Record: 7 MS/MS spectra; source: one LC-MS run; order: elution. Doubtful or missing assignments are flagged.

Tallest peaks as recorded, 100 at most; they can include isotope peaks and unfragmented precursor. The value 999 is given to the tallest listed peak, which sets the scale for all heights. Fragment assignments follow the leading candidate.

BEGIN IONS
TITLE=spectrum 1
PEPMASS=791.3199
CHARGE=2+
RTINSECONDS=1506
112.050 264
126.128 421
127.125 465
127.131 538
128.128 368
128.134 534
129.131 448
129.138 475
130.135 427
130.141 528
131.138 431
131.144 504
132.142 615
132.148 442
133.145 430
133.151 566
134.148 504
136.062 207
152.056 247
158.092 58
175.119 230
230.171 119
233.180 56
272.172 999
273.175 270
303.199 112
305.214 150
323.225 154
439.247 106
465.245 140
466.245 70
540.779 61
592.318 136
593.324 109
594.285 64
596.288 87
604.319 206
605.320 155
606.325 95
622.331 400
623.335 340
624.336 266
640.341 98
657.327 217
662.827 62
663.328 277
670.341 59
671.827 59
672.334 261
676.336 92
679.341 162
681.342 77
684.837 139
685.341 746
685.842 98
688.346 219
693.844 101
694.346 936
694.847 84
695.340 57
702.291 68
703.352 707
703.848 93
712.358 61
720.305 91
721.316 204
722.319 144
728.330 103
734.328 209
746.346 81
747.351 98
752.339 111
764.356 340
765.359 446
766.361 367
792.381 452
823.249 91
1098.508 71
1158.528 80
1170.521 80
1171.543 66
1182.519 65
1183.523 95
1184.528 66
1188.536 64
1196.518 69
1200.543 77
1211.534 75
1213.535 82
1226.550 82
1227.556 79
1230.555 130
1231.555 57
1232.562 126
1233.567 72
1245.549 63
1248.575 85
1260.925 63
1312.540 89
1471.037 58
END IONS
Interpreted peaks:
* 175.119 = y1 +R
* 272.172 = y2 +P
* 720.305 = y6
* 465.245 = b1 +[TMTpro]-C[Carbamidomethyl]
* 594.285 = b2 +E
* 158.092 = y1-NH3
* 622.331 = y6-H3PO4
* 702.291 = y6-H2O
* 764.356 = b4-H3PO4
* 305.214 = tag ion
* 126.128 = reporter ion
* 127.125 = reporter ion
* 127.131 = reporter ion
* 128.128 = reporter ion
* 128.134 = reporter ion
* 129.131 = reporter ion
* 129.138 = reporter ion
* 130.135 = reporter ion
* 130.141 = reporter ion
* 131.138 = reporter ion
* 131.144 = reporter ion
* 132.142 = reporter ion
* 132.148 = reporter ion
* 133.145 = reporter ion
* 133.151 = reporter ion
* 134.148 = reporter ion
* 273.175 = y2+i
* 466.245 = b1+i
Proposed peptides:
  [TMTpro]-C[Carbamidomethyl]ETS[Phospho]PPSS[Phospho]PR (confidence 0.85)
  [TMTpro]-C[Carbamidomethyl]ETS[Phospho]PPS[Phospho]SPR (confidence 0.10)
The fragments leave the site open.

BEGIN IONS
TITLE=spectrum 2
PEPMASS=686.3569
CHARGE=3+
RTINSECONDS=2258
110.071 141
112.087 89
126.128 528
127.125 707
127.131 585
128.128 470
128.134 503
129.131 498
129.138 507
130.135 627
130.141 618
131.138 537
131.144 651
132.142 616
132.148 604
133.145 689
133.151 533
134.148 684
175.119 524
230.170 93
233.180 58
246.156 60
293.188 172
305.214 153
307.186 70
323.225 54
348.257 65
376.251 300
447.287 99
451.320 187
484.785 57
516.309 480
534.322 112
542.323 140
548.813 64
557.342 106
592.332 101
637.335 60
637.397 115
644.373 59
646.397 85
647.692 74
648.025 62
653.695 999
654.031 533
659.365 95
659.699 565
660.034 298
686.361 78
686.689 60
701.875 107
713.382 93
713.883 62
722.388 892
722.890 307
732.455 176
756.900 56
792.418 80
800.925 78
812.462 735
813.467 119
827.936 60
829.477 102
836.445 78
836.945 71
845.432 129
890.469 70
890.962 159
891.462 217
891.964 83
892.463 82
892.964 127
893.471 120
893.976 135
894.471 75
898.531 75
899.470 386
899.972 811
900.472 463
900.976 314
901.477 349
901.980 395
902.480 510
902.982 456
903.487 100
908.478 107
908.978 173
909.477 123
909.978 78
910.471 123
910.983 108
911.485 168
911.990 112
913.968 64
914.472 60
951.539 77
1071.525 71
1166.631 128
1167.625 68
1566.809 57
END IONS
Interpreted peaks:
* 175.119 = y1 +R
* 557.342 = y5
* 644.373 = y6 +S
* 812.462 = y8 +PA
* 484.785 = y9(2+) +R
* 548.813 = y10(2+) +Q
* 592.332 = y11(2+) +S
* 722.388 = y13(2+) +PY
* 376.251 = b1 +[TMTpro]-A
* 447.287 = b2 +A
* 951.539 = y9-NH3
* 1166.631 = y11-NH3
* 713.382 = y13-H2O(2+)
* 756.900 = y14-H3PO4(2+)
* 792.418 = y15-H3PO4(2+)
* 516.309 = b3-H3PO4
* 701.875 = b11-H3PO4(2+)
* 800.925 = b13-H3PO4(2+)
* 836.445 = b14-H3PO4(2+)
* 348.257 = a1
* 653.695 = parent-H3PO4(3+)
* 112.087 = imm. R-NH3
* 305.214 = tag ion
* 126.128 = reporter ion
* 127.125 = reporter ion
* 127.131 = reporter ion
* 128.128 = reporter ion
* 128.134 = reporter ion
* 129.131 = reporter ion
* 129.138 = reporter ion
* 130.135 = reporter ion
* 130.141 = reporter ion
* 131.138 = reporter ion
* 131.144 = reporter ion
* 132.142 = reporter ion
* 132.148 = reporter ion
* 133.145 = reporter ion
* 133.151 = reporter ion
* 134.148 = reporter ion
* 654.031 = parent-H3PO4(3+)+i
* 713.883 = y13-H2O(2+)+i
* 722.890 = y13(2+)+i
* 813.467 = y8+i
* 836.945 = b14-H3PO4(2+)+i
* 1167.625 = y11-NH3+i
Proposed peptides:
  [TMTpro]-AAS[Phospho]PYSQRPASPTAIR (confidence 0.99)

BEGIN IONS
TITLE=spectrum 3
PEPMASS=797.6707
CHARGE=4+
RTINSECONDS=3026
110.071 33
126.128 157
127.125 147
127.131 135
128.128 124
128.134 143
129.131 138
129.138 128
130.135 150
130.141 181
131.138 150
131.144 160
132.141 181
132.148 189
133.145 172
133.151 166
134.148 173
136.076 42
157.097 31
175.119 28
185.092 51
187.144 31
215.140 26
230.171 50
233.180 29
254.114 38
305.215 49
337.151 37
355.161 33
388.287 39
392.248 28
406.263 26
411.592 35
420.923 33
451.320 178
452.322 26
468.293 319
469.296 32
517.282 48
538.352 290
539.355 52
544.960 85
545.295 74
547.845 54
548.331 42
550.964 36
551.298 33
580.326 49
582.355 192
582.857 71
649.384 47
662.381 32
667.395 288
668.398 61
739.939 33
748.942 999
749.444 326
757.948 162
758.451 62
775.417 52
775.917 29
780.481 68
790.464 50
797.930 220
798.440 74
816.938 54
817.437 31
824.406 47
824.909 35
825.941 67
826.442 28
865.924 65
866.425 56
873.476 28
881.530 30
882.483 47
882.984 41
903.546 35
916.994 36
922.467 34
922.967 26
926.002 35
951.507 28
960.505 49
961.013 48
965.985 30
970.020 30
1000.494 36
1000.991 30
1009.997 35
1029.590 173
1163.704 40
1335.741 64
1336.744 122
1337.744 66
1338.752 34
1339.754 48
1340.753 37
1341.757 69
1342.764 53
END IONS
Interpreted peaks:
* 451.320 = y1 +K[TMTpro]
* 538.352 = y2 +S
* 667.395 = y3 +E
* 780.481 = y4 +L
* 881.530 = y5 +T
* 406.263 = b1 +[TMTpro]-T
* 548.331 = b3 +AA
* 662.381 = b4 +N
* 547.845 = b5(2+) +K[TMTpro]
* 824.406 = b9(2+)
* 649.384 = y3-H2O
* 1163.704 = b6-H3PO4
* 582.355 = b6-H3PO4(2+)
* 775.417 = b9-H3PO4(2+)
* 825.941 = b10-H3PO4(2+)
* 865.924 = b10-H2O(2+)
* 882.483 = b11-H3PO4(2+)
* 922.467 = b11-H2O(2+)
* 926.002 = b12-H3PO4(2+)
* 965.985 = b12-H2O(2+)
* 1009.997 = b13-NH3(2+)
* 305.215 = tag ion
* 126.128 = reporter ion
* 127.125 = reporter ion
* 127.131 = reporter ion
* 128.128 = reporter ion
* 128.134 = reporter ion
* 129.131 = reporter ion
* 129.138 = reporter ion
* 130.135 = reporter ion
* 130.141 = reporter ion
* 131.138 = reporter ion
* 131.144 = reporter ion
* 132.141 = reporter ion
* 132.148 = reporter ion
* 133.145 = reporter ion
* 133.151 = reporter ion
* 134.148 = reporter ion
* 452.322 = y1+i
* 539.355 = y2+i
* 582.857 = b6-H3PO4(2+)+i
* 668.398 = y3+i
* 775.917 = b9-H3PO4(2+)+i
* 824.909 = b9(2+)+i
* 826.442 = b10-H3PO4(2+)+i
* 866.425 = b10-H2O(2+)+i
* 882.984 = b11-H3PO4(2+)+i
* 922.967 = b11-H2O(2+)+i
Proposed peptides:
  [TMTpro]-TAANK[TMTpro]S[Phospho]PC[Carbamidomethyl]ETISSPSSTLESK[TMTpro] (confidence 0.90)

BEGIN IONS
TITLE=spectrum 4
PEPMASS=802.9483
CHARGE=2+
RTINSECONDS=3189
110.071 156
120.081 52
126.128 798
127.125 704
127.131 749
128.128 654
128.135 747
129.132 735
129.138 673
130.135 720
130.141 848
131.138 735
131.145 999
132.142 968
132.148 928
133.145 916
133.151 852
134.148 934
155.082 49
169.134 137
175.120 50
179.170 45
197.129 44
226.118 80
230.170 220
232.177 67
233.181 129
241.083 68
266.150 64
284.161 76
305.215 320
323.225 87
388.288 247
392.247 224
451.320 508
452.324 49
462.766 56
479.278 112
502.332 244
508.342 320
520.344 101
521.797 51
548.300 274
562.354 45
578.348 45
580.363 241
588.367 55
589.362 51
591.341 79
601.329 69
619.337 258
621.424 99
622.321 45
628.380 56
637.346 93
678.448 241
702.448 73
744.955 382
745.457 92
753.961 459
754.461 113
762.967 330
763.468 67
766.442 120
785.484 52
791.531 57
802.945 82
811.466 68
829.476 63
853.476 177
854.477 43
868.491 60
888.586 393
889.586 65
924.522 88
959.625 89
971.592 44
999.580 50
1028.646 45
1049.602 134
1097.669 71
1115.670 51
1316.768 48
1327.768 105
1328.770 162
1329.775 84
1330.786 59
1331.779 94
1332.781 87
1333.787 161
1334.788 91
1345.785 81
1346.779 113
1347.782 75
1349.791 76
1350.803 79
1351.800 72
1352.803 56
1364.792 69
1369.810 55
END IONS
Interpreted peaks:
* 451.320 = y1 +K[TMTpro]
* 508.342 = y2 +G
* 621.424 = y3 +L
* 678.448 = y4 +G
* 791.531 = y5 +L
* 888.586 = y6 +P
* 959.625 = y7 +A
* 392.247 = b1 +[TMTpro]-S
* 479.278 = b2 +S
* 1028.646 = y8-H3PO4
* 1115.670 = y9-H3PO4
* 548.300 = b3-H3PO4
* 619.337 = b4-H3PO4
* 829.476 = b6-H3PO4
* 999.580 = b8-H3PO4
* 753.961 = parent-H3PO4(2+)
* 802.945 = parent(2+)
* 305.215 = tag ion
* 126.128 = reporter ion
* 127.125 = reporter ion
* 127.131 = reporter ion
* 128.128 = reporter ion
* 128.135 = reporter ion
* 129.132 = reporter ion
* 129.138 = reporter ion
* 130.135 = reporter ion
* 130.141 = reporter ion
* 131.138 = reporter ion
* 131.145 = reporter ion
* 132.142 = reporter ion
* 132.148 = reporter ion
* 133.145 = reporter ion
* 133.151 = reporter ion
* 134.148 = reporter ion
* 452.324 = y1+i
* 754.461 = parent-H3PO4(2+)+i
* 889.586 = y6+i
Proposed peptides:
  [TMTpro]-SSS[Phospho]APLGLGK[TMTpro] (confidence 0.98)

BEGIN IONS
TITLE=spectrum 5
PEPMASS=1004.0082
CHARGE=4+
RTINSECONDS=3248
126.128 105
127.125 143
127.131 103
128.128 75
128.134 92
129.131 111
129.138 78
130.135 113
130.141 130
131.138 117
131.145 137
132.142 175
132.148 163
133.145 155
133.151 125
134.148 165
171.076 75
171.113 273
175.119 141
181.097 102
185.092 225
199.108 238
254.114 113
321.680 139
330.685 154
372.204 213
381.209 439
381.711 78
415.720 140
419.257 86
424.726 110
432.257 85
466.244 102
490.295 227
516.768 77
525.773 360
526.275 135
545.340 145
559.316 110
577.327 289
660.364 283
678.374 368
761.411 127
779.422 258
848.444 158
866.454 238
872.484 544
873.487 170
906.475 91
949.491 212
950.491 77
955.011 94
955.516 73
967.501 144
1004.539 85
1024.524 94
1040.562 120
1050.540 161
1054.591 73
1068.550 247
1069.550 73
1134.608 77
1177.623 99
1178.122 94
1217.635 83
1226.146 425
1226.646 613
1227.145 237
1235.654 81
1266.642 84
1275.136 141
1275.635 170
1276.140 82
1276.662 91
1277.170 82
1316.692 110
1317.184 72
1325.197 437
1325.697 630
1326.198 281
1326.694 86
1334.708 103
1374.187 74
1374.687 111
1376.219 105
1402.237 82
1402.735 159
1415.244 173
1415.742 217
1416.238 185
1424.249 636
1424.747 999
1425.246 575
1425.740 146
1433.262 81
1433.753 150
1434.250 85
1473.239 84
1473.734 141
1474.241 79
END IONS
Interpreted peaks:
* 175.119 = y1 +R
* 432.257 = y4 +SAV
* 545.340 = y5 +I
* 872.484 = y8 +PTE
* 1275.136 = y24(2+)
* 1374.187 = y26(2+) +PT
* 1473.239 = y28(2+) +PT
* 419.257 = b2 +[TMTpro]-GG
* 490.295 = b3 +A
* 577.327 = b4 +S
* 678.374 = b5 +T
* 779.422 = b6 +T
* 866.454 = b7 +S
* 967.501 = b8 +T
* 1068.550 = b9 +T
* 1266.642 = b11 +PT
* 1054.591 = y10-H3PO4
* 1177.623 = y23-H3PO4(2+)
* 1226.146 = y24-H3PO4(2+)
* 1276.662 = y25-H3PO4(2+)
* 1325.197 = y26-H3PO4(2+)
* 1424.249 = y28-H3PO4(2+)
* 559.316 = b4-H2O
* 660.364 = b5-H2O
* 761.411 = b6-H2O
* 848.444 = b7-H2O
* 949.491 = b8-H2O
* 1050.540 = b9-H2O
* 1040.562 = a9
* 171.113 = internal-AV
* 181.097 = internal-TP-H2O
* 185.092 = internal-PS
* 199.108 = internal-TP
* 126.128 = reporter ion
* 127.125 = reporter ion
* 127.131 = reporter ion
* 128.128 = reporter ion
* 128.134 = reporter ion
* 129.131 = reporter ion
* 129.138 = reporter ion
* 130.135 = reporter ion
* 130.141 = reporter ion
* 131.138 = reporter ion
* 131.145 = reporter ion
* 132.142 = reporter ion
* 132.148 = reporter ion
* 133.145 = reporter ion
* 133.151 = reporter ion
* 134.148 = reporter ion
* 873.487 = y8+i
* 950.491 = b8-H2O+i
* 1069.550 = b9+i
* 1178.122 = y23-H3PO4(2+)+i
* 1226.646 = y24-H3PO4(2+)+i
* 1227.145 = y24-H3PO4(2+)+2i
* 1275.635 = y24(2+)+i
* 1276.140 = y24(2+)+2i
* 1277.170 = y25-H3PO4(2+)+i
* 1325.697 = y26-H3PO4(2+)+i
* 1326.198 = y26-H3PO4(2+)+2i
* 1326.694 = y26-H3PO4(2+)+3i
* 1374.687 = y26(2+)+i
* 1424.747 = y28-H3PO4(2+)+i
* 1425.246 = y28-H3PO4(2+)+2i
* 1425.740 = y28-H3PO4(2+)+3i
* 1473.734 = y28(2+)+i
* 1474.241 = y28(2+)+2i
Proposed peptides:
  [TMTpro]-GGASTTSTTPTPTPSSTSTSRPVPTAQLS[Phospho]PTEISAVR (confidence 0.98)

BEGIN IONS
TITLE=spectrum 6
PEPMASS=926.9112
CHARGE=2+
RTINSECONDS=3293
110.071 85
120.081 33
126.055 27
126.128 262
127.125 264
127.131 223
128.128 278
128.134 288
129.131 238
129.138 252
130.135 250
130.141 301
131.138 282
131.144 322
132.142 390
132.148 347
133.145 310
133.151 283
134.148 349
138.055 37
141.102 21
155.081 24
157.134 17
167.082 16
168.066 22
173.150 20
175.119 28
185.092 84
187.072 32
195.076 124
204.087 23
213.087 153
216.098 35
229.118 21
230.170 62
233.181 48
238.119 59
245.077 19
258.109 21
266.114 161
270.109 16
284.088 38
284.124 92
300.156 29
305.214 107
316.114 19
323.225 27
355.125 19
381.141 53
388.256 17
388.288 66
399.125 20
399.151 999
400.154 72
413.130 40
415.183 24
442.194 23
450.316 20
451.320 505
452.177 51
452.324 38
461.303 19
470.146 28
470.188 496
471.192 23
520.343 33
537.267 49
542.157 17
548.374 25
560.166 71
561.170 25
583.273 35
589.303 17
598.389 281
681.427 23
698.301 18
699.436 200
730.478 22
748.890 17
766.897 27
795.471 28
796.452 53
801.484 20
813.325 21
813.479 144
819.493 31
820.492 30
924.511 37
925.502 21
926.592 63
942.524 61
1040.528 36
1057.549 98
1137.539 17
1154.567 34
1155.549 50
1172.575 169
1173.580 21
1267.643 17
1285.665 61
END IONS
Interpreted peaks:
* 451.320 = y1 +K[TMTpro]
* 598.389 = y2 +F
* 699.436 = y3 +T
* 813.479 = y4 +N
* 942.524 = y5 +E
* 1057.549 = y6 +D
* 1172.575 = y7 +D
* 1285.665 = y8 +L
* 681.427 = y3-H2O
* 795.471 = y4-H2O
* 796.452 = y4-NH3
* 924.511 = y5-H2O
* 1040.528 = y6-NH3
* 1154.567 = y7-H2O
* 1155.549 = y7-NH3
* 1267.643 = y8-H2O
* 213.087 = b2-H3PO4
* 284.124 = b3-H3PO4
* 399.151 = b4-H3PO4
* 470.188 = b5-H3PO4
* 583.273 = b6-H3PO4
* 698.301 = b7-H3PO4
* 813.325 = b8-H3PO4
* 187.072 = internal-AD
* 216.098 = internal-NT
* 229.118 = internal-LD
* 245.077 = internal-DE
* 258.109 = internal-ADA
* 300.156 = internal-DAL
* 415.183 = internal-DALD
* 120.081 = imm. F
* 305.214 = tag ion
* 126.128 = reporter ion
* 127.125 = reporter ion
* 127.131 = reporter ion
* 128.128 = reporter ion
* 128.134 = reporter ion
* 129.131 = reporter ion
* 129.138 = reporter ion
* 130.135 = reporter ion
* 130.141 = reporter ion
* 131.138 = reporter ion
* 131.144 = reporter ion
* 132.142 = reporter ion
* 132.148 = reporter ion
* 133.145 = reporter ion
* 133.151 = reporter ion
* 134.148 = reporter ion
* 400.154 = b4-H3PO4+i
* 452.324 = y1+i
* 471.192 = b5-H3PO4+i
* 1173.580 = y7+i
Proposed peptides:
  [Acetyl]-ST[Phospho]ADALDDENTFK[TMTpro] (confidence 0.55)
  [Acetyl]-S[Phospho]TADALDDENTFK[TMTpro] (confidence 0.45)
The fragments leave the site open.

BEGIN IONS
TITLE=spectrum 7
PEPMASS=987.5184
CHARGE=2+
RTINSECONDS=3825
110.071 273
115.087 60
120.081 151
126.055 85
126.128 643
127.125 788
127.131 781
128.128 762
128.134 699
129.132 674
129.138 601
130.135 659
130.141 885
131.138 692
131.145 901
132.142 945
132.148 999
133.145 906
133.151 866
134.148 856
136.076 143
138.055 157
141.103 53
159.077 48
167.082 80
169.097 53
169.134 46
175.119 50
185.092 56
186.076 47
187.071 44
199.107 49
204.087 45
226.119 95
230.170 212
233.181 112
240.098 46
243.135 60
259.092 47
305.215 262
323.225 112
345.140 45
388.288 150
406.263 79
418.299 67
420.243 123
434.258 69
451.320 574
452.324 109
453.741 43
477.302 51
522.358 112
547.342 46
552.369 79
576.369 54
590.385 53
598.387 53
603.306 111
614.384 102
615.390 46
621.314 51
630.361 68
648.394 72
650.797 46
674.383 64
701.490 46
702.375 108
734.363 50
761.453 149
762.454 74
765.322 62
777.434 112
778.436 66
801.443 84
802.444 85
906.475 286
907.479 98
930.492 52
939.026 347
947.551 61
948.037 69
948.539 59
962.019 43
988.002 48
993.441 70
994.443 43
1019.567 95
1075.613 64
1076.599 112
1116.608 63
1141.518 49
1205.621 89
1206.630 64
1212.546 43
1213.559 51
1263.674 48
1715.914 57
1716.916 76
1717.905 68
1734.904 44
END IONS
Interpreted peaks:
* 451.320 = y1 +K[TMTpro]
* 614.384 = y2 +Y
* 761.453 = y3 +F
* 947.551 = y5 +SV
* 1075.613 = y7 +GA
* 420.243 = b1 +[TMTpro]-D
* 603.306 = b4-H3PO4
* 702.375 = b5-H3PO4
* 801.443 = b6-H3PO4
* 120.081 = imm. F
* 136.076 = imm. Y
* 305.215 = tag ion
* 126.128 = reporter ion
* 127.125 = reporter ion
* 127.131 = reporter ion
* 128.128 = reporter ion
* 128.134 = reporter ion
* 129.132 = reporter ion
* 129.138 = reporter ion
* 130.135 = reporter ion
* 130.141 = reporter ion
* 131.138 = reporter ion
* 131.145 = reporter ion
* 132.142 = reporter ion
* 132.148 = reporter ion
* 133.145 = reporter ion
* 133.151 = reporter ion
* 134.148 = reporter ion
* 452.324 = y1+i
* 615.390 = y2+i
* 762.454 = y3+i
* 802.444 = b6-H3PO4+i
Proposed peptides:
  [TMTpro]-DGGS[Phospho]VVGASVFYK[TMTpro] (confidence 0.99)

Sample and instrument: Sampled organism(s): Homo sapiens. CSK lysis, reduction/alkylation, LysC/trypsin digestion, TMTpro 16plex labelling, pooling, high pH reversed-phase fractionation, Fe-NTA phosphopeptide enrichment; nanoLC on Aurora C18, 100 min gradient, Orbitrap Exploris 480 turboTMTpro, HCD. Conditions of this sample: strain: HEC-50B; material: cells; time: 12 days culture; extract: phosphopeptides (Fe-NTA enrichment); mixed conditions: wild type and MAPK14 knockout, 2D monolayer and 3D spheroid; fraction: 2. Digestion enzyme: trypsin. The instrument in this experiment was Orbitrap Exploris 480; ions were fragmented by HCD.